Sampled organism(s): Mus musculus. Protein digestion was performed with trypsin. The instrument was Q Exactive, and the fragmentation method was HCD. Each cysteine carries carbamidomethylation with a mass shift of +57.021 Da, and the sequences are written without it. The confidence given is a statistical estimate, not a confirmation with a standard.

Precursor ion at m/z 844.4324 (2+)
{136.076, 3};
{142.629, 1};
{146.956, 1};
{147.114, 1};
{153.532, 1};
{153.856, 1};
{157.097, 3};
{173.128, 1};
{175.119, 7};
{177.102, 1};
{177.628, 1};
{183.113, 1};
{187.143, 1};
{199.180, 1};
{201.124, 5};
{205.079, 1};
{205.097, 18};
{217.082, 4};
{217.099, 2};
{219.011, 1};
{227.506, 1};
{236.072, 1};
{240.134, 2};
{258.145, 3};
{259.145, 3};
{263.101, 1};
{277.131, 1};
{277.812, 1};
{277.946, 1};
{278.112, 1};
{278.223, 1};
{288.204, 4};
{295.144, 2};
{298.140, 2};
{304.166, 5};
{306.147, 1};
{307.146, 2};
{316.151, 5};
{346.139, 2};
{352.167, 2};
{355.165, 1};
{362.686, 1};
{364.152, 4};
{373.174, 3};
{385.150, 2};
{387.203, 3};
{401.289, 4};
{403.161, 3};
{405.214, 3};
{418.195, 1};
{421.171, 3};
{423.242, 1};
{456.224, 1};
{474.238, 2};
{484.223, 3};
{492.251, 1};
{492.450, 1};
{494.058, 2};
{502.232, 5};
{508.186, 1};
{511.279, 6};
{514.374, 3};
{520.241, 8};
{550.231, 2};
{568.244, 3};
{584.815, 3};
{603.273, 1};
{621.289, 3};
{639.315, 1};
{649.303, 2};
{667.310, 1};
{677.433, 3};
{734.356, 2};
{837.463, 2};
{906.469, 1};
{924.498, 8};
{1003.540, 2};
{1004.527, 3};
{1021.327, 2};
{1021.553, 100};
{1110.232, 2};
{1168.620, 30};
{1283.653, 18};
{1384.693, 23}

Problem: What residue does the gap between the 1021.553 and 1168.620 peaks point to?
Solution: A residue mass of 147.068, that of phenylalanine (F), matches the observed gap of 147.067.

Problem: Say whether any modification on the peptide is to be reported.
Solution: No, nothing to report.

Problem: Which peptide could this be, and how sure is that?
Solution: FGVTDFPSCYLLLR
Conf.: 0.99
Other candidates: none found

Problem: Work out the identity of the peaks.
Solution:
- 175.119: y1
- 288.204: y2
- 401.289: y3
- 514.374: y4
- 677.433: y5
- 837.463: y6
- 924.498: y7
- 1021.553: y8
- 511.279: y8++
- 1168.620: y9
- 584.815: y9++
- 1283.653: y10
- 1384.693: y11
- 205.097: b2
- 304.166: b3
- 405.214: b4
- 520.241: b5
- 667.310: b6
- 1003.540: y8-H2O
- 1004.527: y8-NH3
- 387.203: b4-H2O
- 502.232: b5-H2O
- 649.303: b6-H2O
- 177.102: a2
- 639.315: a6
- 157.097: internal GV
- 173.128: internal VT-CO
- 183.113: internal VT-H2O
- 201.124: internal VT
- 217.082: internal TD
- 240.134: internal GVT-H2O
- 258.145: internal GVT
- 263.101: internal DF
- 298.140: internal VTD-H2O
- 316.151: internal VTD
- 346.139: internal TDF-H2O
- 364.152: internal TDF
- 373.174: internal GVTD
- 508.186: internal PSCY
- 734.356: internal PSCYLL
- 136.076: imm Y

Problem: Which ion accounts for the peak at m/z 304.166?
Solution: Identity of m/z 304.166: b3 - the first 3 residues (FGV), charge 1+.

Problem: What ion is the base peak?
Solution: m/z 1021.553 = y8; the last 8 residues (PSCYLLLR), charge 1+.

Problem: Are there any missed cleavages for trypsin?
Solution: Zero.